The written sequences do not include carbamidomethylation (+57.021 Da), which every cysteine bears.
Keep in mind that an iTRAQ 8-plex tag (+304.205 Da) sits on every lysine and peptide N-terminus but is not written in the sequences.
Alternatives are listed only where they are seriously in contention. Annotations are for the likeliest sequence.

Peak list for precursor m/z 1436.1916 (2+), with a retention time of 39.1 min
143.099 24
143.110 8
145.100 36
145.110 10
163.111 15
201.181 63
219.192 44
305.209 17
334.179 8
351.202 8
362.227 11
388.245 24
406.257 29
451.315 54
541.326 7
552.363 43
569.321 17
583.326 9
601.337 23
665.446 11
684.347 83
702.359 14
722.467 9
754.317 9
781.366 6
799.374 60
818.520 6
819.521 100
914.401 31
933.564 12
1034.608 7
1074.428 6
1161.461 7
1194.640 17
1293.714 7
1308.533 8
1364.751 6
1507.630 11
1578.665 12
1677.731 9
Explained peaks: 451.315 -> y1, 552.363 -> y2, 665.446 -> y3, 722.467 -> y4, 819.521 -> y5, 933.564 -> y6, 1034.608 -> y7, 1194.640 -> y8, 1293.714 -> y9, 1364.751 -> y10, 406.257 -> b1, 569.321 -> b2, 684.347 -> b3, 799.374 -> b4, 914.401 -> b5, 1074.428 -> b6, 1161.461 -> b7, 1308.533 -> b8, 1507.630 -> b10, 1578.665 -> b11, 1677.731 -> b12, 781.366 -> b4-18, 541.326 -> a2, 305.209 -> tag ion
Peptide call: TYDN(deam)DCSFQAAVCTNPGLTK
Est. probability: 0.99
Modified residues: deamidation on N4; Formula: C108[13C]14H191N31[15N]2O42S2; Precursor error: +0.4 ppm; Bond coverage: 18 of 19; Protein's organism: Penaeus vannamei; Measured neutral mass: 2870.369 Da; Stretches of unproven order: Q9-A10

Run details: The sample was prepared from Penaeus vannamei. Recorded for this sample: material: hepatopancreas; treatment: white spot syndrome virus infection; time: 12 h post infection. Proteins were proteolysed with trypsin. These spectra were measured on Q Exactive HF.